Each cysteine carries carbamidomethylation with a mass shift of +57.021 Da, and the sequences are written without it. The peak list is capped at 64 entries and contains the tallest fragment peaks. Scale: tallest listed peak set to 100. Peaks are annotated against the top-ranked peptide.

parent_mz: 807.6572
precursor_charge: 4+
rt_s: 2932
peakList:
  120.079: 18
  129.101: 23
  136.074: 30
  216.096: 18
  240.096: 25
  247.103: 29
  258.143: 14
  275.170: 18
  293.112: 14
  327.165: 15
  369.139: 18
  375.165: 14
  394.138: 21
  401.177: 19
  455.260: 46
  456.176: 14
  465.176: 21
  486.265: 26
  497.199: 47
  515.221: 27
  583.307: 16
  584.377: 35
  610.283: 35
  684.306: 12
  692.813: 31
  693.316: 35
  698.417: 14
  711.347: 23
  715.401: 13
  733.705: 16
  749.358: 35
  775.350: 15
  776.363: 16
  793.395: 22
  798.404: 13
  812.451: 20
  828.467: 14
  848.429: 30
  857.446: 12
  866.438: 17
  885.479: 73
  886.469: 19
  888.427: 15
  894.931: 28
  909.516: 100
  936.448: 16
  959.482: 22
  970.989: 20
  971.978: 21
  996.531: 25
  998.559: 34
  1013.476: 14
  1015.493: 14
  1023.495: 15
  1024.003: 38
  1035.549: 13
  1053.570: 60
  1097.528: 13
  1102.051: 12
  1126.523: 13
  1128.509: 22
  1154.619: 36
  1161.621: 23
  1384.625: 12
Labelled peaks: y1-H2O+ = 129.101; imm Y = 136.074; b2+ = 240.096; y2-NH3+ = 258.143; y2+ = 275.170; b3+ = 369.139; y8++ = 455.260; b4+ = 497.199; y5+ = 584.377; b5+ = 610.283; b11-NH3++ = 684.306; b11++ = 692.813; b11++ isotope = 693.316; y6+ = 698.417; b12++ = 749.358; y7+ = 812.451; b7-H2O+ = 848.429; y16-NH3++ = 857.446; b7+ = 866.438; b14++ = 894.931; y8+ = 909.516; b15-H2O++ = 936.448; y9+ = 996.531; b8+ = 1013.476; y10-H2O+ = 1035.549; y10+ = 1053.570; b9+ = 1128.509; y11+ = 1154.619; b11+ = 1384.625
Matches: {"(pyro)-QQEQLKQM(ox)DQQLQYTALTGSPNNPLVQK": "99%"}
Modifications: cyclisation to pyroglutamate on the N-terminus and oxidation on M8 | Molecular formula: C138H223N39O48S | Calculated mass: 3226.5928 Da | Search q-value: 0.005 | From protein: Actin-related protein 7 (ARP7, Q12406) | Residues: 260-287 | Taxon: Saccharomyces cerevisiae | Observed mass: 3226.600 Da

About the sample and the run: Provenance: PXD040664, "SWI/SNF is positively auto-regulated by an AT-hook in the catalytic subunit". In terms of species, the sample is from Saccharomyces cerevisiae. Sample details: material: purified SWI/SNF complex bound to nucleosomes; treatment: BS3 crosslinking; dose: 115 uM BS3; time: 2 h crosslinking. Cleaved with trypsin. MS/MS on LTQ Orbitrap Elite, fragmentation by HCD.